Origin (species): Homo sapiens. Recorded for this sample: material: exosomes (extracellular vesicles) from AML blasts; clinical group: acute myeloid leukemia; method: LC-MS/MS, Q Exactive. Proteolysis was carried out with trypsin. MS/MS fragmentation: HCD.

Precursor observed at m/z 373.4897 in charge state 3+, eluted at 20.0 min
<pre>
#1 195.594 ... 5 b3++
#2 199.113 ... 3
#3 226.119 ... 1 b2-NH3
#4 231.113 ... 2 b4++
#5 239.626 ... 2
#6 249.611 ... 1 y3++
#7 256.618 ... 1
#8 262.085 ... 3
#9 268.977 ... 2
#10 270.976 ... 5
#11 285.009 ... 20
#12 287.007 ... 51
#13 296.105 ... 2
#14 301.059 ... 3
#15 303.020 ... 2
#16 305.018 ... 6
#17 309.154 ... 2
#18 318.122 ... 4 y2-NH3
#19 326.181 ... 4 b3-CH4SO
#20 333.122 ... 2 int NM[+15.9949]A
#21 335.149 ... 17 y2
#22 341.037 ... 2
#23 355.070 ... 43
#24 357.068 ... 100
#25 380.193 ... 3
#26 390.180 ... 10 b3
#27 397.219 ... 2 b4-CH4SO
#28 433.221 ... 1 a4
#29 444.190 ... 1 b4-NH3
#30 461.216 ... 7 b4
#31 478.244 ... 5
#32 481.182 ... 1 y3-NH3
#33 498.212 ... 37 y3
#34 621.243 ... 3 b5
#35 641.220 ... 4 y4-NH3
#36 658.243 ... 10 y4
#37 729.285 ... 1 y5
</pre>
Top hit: KNM[+15.9949]AC[+57.0215]YC[+57.0215]R
How sure: almost certain, 98%
Modified residues: oxidation on M3, carbamidomethylation on C5 and carbamidomethylation on C7; Bonds covered: 4 of 7; Protein: Neutrophil defensin 1 (DEFA1, P59665); Order not fixed by the main ion series: K1-M3, C7-R8